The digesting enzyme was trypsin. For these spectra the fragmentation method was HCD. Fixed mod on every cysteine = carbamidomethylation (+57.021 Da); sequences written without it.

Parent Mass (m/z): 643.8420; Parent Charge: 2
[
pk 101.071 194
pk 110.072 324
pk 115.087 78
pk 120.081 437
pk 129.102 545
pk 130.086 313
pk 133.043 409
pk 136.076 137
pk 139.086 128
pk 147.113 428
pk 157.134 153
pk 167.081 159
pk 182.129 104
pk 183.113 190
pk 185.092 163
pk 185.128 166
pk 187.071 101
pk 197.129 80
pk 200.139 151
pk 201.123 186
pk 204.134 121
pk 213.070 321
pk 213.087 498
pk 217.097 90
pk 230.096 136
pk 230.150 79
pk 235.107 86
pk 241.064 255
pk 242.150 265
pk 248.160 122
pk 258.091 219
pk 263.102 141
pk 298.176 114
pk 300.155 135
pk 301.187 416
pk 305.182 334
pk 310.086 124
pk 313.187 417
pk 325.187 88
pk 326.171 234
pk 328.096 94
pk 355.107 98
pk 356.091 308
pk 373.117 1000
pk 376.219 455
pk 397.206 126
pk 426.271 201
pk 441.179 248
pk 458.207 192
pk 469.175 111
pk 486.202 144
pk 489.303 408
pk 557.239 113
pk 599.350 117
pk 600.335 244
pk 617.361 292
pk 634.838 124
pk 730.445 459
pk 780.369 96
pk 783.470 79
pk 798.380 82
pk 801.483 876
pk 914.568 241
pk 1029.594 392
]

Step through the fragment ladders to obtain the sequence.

The precursor is at m/z 643.8420, its charge is 2+, and its neutral mass is 1285.669 Da.

y series, C-terminal residue first, counted from water plus a proton (19.018):
y1 147.113: +128.095 = K
y2 248.160: +101.047 = T
y3 305.182: +57.022 = G
y4 376.219: +71.037 = A
y5 489.303: +113.084 = L/I
y6 617.361: +128.058 = Q
y7 730.445: +113.084 = L/I
y8 801.483: +71.038 = A
y9 914.568: +113.085 = L/I
y10 1029.594: +115.026 = D
From the final y ion to the whole peptide (MH+): 257.08 = a mass that would fit C(+57.02) + P, or E + Q

The b series is read from the N-terminus and starts from a proton (1.007):
b2 258.091: +257.084 = a mass that would fit C(+57.02) + P, or E + Q
b3 373.117: +115.026 = D
b4 486.202: +113.085 = L/I
b5 557.239: +71.037 = A
b7 798.380: +241.141 = a mass that would fit L/I + Q

Putting the steps together: (257.084 Da)DLALQLAGTK. This is not a full sequence. L stands for leucine or isoleucine, which have the same mass.

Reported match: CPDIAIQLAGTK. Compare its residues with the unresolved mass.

- C[Carbamidomethyl]P: calculated 257.083, observed 257.084
The peptide's calculated mass is 1285.670 Da.

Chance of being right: 0.99
Peak labels: 147.113 -> y1 | 248.160 -> y2 | 305.182 -> y3 | 376.219 -> y4 | 489.303 -> y5 | 617.361 -> y6 | 730.445 -> y7 | 801.483 -> y8 | 914.568 -> y9 | 1029.594 -> y10 | 258.091 -> b2 | 373.117 -> b3 | 486.202 -> b4 | 557.239 -> b5 | 798.380 -> b7 | 129.102 -> y1-H2O | 130.086 -> y1-NH3 | 230.150 -> y2-H2O | 599.350 -> y6-H2O | 600.335 -> y6-NH3 | 783.470 -> y8-H2O | 355.107 -> b3-H2O | 780.369 -> b7-H2O | 133.043 -> a1 | 230.096 -> a2 | 458.207 -> a4 | 634.838 -> precursor-H2O 2+ | 157.134 -> internal IA-CO | 185.092 -> internal PD-CO | 185.128 -> internal IA | 213.087 -> internal PD | 242.150 -> internal IQ | 300.155 -> internal DIA | 313.187 -> internal AIQ | 326.171 -> internal PDI | 397.206 -> internal PDIA | 426.271 -> internal IAIQ | 101.071 -> Q immonium